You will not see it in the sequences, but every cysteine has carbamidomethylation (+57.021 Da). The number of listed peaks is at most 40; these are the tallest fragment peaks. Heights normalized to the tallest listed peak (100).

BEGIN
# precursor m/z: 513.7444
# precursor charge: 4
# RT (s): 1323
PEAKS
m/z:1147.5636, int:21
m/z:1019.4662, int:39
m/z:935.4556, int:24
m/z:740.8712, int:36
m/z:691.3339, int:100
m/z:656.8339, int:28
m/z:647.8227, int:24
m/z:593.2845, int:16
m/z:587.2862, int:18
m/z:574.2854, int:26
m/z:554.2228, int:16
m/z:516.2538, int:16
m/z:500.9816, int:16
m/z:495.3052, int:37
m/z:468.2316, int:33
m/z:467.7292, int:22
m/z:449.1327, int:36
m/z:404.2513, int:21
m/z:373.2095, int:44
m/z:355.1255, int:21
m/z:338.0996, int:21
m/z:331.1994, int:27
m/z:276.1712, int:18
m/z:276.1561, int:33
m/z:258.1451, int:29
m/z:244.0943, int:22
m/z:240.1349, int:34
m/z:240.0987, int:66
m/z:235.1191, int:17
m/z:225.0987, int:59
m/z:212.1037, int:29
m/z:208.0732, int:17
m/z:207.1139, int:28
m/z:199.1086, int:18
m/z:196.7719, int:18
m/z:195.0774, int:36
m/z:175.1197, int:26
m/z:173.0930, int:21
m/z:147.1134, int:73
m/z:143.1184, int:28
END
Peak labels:
| m/z | ion |
|---|---|
| 147.1134 | y1 |
| 240.0987 | b2-H2O |
| 258.1451 | y2-H2O |
| 276.1561 | y2 |
| 404.2513 | y3 |
| 554.2228 | b5-H2O |
| 574.2854 | y9++ |
| 647.8227 | y10++ |
| 691.3339 | y11++ |
| 740.8712 | y12++ |
| 1019.4662 | y8 |
| 1147.5636 | y9 |
Sequence: EQQDAVSFKDENEQKEK (0.99)
Modified residues: none
Formula: C85H134N24O35
Monoisotopic mass: 2050.9443 Da
Bonds covered: 8 of 16
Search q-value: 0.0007
Neutral mass: 2050.948 Da

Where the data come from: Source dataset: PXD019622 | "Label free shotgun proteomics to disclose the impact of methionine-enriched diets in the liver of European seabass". Sample species: Dicentrarchus labrax. Conditions of this sample: material: liver; time: 85 days of feeding. Digestion: trypsin. Tandem mass spectra were obtained on Q Exactive.